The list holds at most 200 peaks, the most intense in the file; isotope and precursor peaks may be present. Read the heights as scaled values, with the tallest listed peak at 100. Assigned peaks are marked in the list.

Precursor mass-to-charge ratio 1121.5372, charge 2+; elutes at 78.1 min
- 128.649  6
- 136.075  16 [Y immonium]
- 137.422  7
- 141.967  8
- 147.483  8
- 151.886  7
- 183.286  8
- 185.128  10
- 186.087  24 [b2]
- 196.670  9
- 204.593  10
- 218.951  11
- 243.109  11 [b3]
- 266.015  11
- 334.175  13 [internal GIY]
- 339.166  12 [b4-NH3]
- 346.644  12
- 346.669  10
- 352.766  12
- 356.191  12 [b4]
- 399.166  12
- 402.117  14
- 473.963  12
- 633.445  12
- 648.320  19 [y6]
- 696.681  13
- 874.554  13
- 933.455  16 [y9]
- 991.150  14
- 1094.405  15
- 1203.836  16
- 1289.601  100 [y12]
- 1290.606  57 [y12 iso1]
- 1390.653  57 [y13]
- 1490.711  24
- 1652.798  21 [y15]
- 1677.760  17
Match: GQGIYAYVTPMQGVEGTDDLK, probability 90%
PTMs: none | Elemental formula: C98H152N24O34S | Precursor error: -1.1 ppm | Intensity explained: 55% | Bonds covered: 8 of 20 | Source protein: Acetyl-coenzyme A synthetase (acsA, A0A2K8UFN0) | Position in protein: 556-576 | Observed mass: 2241.060 Da

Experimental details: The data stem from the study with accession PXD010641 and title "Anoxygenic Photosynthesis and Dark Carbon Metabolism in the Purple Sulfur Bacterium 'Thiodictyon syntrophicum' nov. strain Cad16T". The material is from Candidatus Thiodictyon syntrophicum str. Cad16. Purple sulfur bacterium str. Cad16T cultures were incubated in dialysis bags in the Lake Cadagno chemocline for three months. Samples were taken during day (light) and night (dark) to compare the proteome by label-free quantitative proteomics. Sample details: strain: Cad16T; genome: GCA_002813775.1; material: cells from in situ dialysis bag culture; medium: autotrophic Pfennig's medium II; setting: Lake Cadagno chemocline, in situ. Digestion: trypsin. Acquired on Q Exactive with HCD.